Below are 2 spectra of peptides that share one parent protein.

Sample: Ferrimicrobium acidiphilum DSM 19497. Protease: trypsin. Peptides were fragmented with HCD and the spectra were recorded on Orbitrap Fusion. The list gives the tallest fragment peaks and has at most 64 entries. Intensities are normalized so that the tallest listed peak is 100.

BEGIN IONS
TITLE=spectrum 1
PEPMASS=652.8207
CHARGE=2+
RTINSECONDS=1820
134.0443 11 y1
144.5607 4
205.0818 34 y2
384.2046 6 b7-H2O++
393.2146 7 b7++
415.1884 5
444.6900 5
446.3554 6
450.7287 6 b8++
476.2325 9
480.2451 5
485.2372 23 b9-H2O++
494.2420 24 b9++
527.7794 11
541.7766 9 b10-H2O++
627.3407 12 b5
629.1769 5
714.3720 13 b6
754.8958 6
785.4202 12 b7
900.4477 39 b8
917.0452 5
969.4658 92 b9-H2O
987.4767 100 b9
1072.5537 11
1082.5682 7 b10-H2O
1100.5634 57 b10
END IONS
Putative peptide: RIELDSADSIAD 99%

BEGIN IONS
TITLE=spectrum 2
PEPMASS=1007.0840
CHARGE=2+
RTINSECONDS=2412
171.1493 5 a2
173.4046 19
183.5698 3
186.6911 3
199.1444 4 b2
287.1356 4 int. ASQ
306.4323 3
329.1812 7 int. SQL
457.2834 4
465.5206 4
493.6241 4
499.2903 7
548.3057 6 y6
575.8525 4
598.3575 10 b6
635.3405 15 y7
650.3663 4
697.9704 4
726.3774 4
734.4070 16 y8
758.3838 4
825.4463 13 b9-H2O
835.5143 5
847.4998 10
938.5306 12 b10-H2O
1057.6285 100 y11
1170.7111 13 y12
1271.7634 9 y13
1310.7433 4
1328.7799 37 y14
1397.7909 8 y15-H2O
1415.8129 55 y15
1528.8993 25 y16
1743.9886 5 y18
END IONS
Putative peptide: VVASQLSGTIPIIVSSGSLGK 99%

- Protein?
  Bifunctional phosphoglucose/phosphomannose isomerase (FEAC_12120, A0A0D8FVD4).

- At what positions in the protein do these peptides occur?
  RIELDSADSIAD (181-192), VVASQLSGTIPIIVSSGSLGK (193-213).

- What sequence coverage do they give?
  33 out of 345 residues (10%).